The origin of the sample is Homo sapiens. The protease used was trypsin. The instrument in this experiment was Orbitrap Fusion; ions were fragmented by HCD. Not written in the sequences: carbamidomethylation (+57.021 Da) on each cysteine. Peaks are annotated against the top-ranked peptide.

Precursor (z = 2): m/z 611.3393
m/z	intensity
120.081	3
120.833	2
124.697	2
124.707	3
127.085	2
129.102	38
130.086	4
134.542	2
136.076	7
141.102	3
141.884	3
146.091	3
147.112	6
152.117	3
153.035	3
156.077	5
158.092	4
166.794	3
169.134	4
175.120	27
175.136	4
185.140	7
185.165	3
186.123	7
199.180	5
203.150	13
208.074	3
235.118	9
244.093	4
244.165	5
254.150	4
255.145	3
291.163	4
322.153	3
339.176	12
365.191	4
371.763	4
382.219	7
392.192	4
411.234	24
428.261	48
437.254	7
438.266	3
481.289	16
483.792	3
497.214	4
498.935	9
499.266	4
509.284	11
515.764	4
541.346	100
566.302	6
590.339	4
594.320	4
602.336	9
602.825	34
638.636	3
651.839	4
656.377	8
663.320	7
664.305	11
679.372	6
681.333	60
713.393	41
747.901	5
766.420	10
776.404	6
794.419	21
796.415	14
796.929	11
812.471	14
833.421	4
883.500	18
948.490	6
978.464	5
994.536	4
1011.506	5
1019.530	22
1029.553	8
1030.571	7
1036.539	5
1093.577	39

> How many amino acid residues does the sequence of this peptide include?
The peptide is 12 residues long.

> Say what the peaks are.
175.120  y1 +R
428.261  y4 +PGV
541.346  y5 +I
656.377  y6 +D
713.393  y7 +G
812.471  y8 +V
883.500  y9 +A
1093.577  y11 +GH[+15.9949]
186.123  b2 +KG
339.176  b3 +H[+15.9949]
509.284  b5 +AV
566.302  b6 +G
681.333  b7 +D
794.419  b8 +I
948.490  b10 +PG
158.092  y1-NH3
411.234  y4-NH3
1019.530  y10-NH3
322.153  b3-NH3
663.320  b7-H2O
664.305  b7-NH3
776.404  b8-H2O
1029.553  b11-H2O
515.764  b11-NH3 2+
481.289  a5
766.420  a8
602.336  parent-H2O 2+
602.825  parent-NH3 2+
254.150  int(PGV)

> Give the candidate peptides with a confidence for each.
KGH[+15.9949]AVGDIPGVR - 90%

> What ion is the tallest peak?
The identity of the m/z 541.346 peak is y5: the last 5 residues (IPGVR), charge 1+.